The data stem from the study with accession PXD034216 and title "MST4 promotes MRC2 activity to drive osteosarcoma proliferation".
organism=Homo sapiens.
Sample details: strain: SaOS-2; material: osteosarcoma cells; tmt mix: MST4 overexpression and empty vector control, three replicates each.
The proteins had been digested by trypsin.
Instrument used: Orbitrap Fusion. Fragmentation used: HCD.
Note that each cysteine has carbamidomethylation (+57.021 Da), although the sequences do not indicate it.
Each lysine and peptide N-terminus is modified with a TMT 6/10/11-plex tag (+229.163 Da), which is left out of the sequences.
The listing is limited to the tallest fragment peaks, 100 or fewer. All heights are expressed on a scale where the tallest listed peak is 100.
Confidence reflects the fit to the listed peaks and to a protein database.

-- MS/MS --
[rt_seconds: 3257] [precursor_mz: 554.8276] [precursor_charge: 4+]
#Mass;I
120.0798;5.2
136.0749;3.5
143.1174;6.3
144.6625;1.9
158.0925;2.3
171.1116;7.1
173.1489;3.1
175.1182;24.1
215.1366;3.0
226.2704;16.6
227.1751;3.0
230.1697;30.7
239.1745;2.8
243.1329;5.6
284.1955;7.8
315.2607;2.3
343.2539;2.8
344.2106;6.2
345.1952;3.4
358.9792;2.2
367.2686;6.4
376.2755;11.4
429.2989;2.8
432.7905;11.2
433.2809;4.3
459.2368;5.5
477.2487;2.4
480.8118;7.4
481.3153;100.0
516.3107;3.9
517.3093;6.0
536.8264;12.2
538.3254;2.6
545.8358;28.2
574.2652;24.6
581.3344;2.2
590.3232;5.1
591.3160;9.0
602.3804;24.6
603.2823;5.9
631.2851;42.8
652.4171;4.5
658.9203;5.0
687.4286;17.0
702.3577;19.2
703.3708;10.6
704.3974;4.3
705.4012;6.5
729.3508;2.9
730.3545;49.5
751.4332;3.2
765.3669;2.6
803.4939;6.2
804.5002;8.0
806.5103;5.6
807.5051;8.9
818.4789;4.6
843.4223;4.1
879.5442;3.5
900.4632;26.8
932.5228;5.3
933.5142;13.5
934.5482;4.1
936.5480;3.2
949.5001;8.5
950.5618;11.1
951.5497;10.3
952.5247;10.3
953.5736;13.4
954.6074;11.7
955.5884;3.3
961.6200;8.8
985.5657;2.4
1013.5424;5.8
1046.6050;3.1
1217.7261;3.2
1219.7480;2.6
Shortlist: {"DNN(deam)GVIGLLEPMKK": "high"}
Mass error: -1.9 ppm
Bond coverage: 13 of 13
Observed mass: 2215.281 Da
Order not fixed by the main ion series: none
What each peak is: y1 376.2755, y2 2+ 367.2686, y3 2+ 432.7905, y4 961.6200, y4 2+ 481.3153, y5 2+ 545.8358, y6 2+ 602.3804, y7 2+ 658.9203, y8 2+ 687.4286, y13 2+ 936.5480, b1 345.1952, b2 459.2368, b3 574.2652, b4 631.2851, b5 730.3545, b7 900.4632, b8 1013.5424, y5-H2O 2+ 536.8264, a5 702.3577, int IG-CO 143.1174, int IG 171.1116, int LE-CO 215.1366, int LL 227.1751, int LE 243.1329, int IGL 284.1955, tag ion 230.1697